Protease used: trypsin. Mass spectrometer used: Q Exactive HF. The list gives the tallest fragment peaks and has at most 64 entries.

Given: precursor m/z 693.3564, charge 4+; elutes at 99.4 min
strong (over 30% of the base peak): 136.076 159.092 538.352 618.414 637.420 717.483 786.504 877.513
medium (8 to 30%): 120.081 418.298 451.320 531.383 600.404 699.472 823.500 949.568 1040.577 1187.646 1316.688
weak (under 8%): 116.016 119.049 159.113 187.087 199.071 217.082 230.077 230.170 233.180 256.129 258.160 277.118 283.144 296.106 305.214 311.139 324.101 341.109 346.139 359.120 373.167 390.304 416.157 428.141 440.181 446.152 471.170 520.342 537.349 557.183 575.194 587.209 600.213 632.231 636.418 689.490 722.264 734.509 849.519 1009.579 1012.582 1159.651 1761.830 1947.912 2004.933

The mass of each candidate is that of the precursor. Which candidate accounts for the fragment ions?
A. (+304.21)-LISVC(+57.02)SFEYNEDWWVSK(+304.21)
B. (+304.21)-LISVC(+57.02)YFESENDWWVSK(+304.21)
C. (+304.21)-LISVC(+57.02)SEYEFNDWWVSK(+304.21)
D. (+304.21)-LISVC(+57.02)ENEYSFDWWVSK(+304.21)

Which one? B, (+304.21)-LISVC(+57.02)YFESENDWWVSK(+304.21). The b and y ions that match come to 12 for A, 15 for B, 12 for C and 12 for D.

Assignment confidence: secure
Fragment assignments: 538.35 = y2; 159.09 = imm W; 637.42 = y3; 877.51 = b5; 136.08 = imm Y; 717.48 = b4; 618.41 = b3; 531.38 = b2; 1040.58 = b6; 451.32 = y1; 600.40 = b3-18; 823.50 = y4; 120.08 = imm F; 418.30 = b1; 699.47 = b4-18; 1187.65 = b7; 1316.69 = b8; 446.15 = internal SEND; 849.52 = a5; 1761.83 = b12; 689.49 = a4; 1012.58 = a6; 277.12 = internal FE; 296.11 = internal C(+57.02)Y-28; 217.08 = internal ES; 283.14 = internal YF-28; 305.21 = cleaved tag; 1009.58 = y5; 324.10 = internal C(+57.02)Y; 416.16 = internal NDW; 390.30 = a1; 311.14 = internal YF; 471.17 = internal C(+57.02)YF; 230.08 = internal ND; 341.11 = internal END-18; 1159.65 = a7; 1947.91 = b13; 359.12 = internal END; 199.07 = internal ES-18; 600.21 = internal C(+57.02)YFE; 373.17 = internal WW; 440.18 = internal YFE; 520.34 = y2-18